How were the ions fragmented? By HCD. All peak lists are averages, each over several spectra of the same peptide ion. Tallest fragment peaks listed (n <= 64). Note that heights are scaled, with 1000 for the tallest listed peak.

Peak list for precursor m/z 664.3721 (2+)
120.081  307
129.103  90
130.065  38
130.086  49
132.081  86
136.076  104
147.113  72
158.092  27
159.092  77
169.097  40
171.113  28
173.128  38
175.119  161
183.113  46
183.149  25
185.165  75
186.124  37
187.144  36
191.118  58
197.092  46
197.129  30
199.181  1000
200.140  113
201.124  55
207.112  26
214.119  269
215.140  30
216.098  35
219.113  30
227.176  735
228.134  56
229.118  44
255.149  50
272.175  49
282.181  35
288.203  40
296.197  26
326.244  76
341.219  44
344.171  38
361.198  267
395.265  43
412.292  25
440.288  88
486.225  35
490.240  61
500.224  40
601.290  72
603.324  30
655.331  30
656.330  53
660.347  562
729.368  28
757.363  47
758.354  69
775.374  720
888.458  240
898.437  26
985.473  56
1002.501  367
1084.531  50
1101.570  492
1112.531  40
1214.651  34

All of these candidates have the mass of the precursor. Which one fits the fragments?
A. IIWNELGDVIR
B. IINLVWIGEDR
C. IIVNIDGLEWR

C

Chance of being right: 99%
Identified fragments: 175.119 -> y1 | 361.198 -> y2 | 490.240 -> y3 | 603.324 -> y4 | 660.347 -> y5 | 775.374 -> y6 | 888.458 -> y7 | 1002.501 -> y8 | 1101.570 -> y9 | 1214.651 -> y10 | 227.176 -> b2 | 326.244 -> b3 | 440.288 -> b4 | 158.092 -> y1-NH3 | 344.171 -> y2-NH3 | 757.363 -> y6-H2O | 758.354 -> y6-NH3 | 985.473 -> y8-NH3 | 199.181 -> a2 | 412.292 -> a4 | 171.113 -> GL internal | 186.124 -> VN-CO internal | 200.140 -> NI-CO internal | 201.124 -> ID-CO internal | 214.119 -> VN internal | 228.134 -> NI internal | 229.118 -> ID internal | 159.092 -> immonium W